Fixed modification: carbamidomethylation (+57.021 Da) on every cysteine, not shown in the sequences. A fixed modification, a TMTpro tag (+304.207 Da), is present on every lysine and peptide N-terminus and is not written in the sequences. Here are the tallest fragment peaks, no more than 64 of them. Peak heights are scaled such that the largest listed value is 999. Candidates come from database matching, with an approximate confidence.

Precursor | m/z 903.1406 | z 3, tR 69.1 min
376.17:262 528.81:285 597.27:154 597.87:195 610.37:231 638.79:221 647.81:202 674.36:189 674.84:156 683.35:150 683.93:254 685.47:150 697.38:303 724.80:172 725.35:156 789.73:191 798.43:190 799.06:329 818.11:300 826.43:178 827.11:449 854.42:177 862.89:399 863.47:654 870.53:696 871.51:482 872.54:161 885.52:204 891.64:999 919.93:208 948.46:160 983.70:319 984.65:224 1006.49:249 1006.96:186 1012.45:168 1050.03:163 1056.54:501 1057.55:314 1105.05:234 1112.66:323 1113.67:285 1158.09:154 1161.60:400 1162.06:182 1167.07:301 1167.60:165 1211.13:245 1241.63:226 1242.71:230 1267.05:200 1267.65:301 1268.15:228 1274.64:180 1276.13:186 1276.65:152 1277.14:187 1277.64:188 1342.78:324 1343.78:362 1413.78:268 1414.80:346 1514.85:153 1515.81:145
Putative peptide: APHSPFDHTATEELGQNAIVIR - 99%
Theoretical neutral mass: 2706.4050 Da
Mass error: -1.9 ppm
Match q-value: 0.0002
Taxon: Streptomyces formicae
Annotation: 376.17 (b1), 528.81 (b7++), 597.27 (b8++), 610.37 (b3), 638.79 (y17+++ or b9-H2O++), 647.81 (b9++), 683.35 (b10++), 685.47 (y6), 697.38 (b4), 798.43 (b12++), 826.43 (y15++), 862.89 (b13++), 870.53 (y8), 871.51 (y8 iso1), 919.93 (b14++), 948.46 (b15++ or y17-H2O++), 983.70 (y9), 984.65 (y9 iso1), 1006.49 (y18++), 1012.45 (b16++), 1050.03 (y19++), 1056.54 (b7), 1057.55 (b7 iso1), 1112.66 (y10), 1113.67 (y10 iso1), 1167.07 (y21++), 1241.63 (y11), 1267.65 (b21++), 1276.65 (b9-H2O), 1342.78 (y12), 1413.78 (y13), 1514.85 (y14), 1515.81 (y14 iso1)

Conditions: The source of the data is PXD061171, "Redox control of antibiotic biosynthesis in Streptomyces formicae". Species of origin: Streptomyces formicae. Sample conditions: material: whole-cell biomass; medium: SFM agar; time: 5 days growth. Protein digestion was performed with trypsin. These are CID spectra acquired on Orbitrap Eclipse. Expect fragment mass errors of up to 0.5 m/z.